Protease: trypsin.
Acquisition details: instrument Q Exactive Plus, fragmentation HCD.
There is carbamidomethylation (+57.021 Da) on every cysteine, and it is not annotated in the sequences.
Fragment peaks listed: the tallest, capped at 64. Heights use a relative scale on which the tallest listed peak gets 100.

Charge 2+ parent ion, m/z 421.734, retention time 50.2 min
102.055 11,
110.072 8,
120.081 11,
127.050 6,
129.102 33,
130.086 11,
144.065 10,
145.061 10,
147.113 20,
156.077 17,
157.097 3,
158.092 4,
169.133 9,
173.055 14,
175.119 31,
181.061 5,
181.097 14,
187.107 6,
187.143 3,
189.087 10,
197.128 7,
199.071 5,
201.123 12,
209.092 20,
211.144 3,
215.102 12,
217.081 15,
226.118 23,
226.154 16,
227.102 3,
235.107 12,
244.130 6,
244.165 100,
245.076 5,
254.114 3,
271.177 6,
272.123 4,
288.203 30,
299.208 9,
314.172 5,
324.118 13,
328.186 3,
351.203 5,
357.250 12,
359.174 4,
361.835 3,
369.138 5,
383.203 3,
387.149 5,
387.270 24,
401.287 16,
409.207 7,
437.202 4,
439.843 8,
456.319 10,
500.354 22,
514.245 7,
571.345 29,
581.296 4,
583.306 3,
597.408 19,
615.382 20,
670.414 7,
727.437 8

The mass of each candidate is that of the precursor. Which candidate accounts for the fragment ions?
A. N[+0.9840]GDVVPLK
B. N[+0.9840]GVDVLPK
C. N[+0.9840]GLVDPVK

B; N[+0.9840]GVDVLPK. Ion matches (b and y): 7 for A, 10 for B and 4 for C.

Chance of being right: 99%
Ion assignments: y2+ = 244.165; y1-H2O+ = 129.102; y5+ = 571.345; y1+ = 147.113; y2-H2O+ = 226.154; b2+ = 173.055; y3+ = 357.250; y1-NH3+ = 130.086; a2+ = 145.061; y4+ = 456.319; y7+ = 727.437; y6+ = 670.414; a3+ = 244.130; b4-H2O+ = 369.138; b4+ = 387.149; internal-VDV = 314.172; b6-H2O+ = 581.296; b3+ = 272.123; internal-DVL = 328.186; b3-H2O+ = 254.114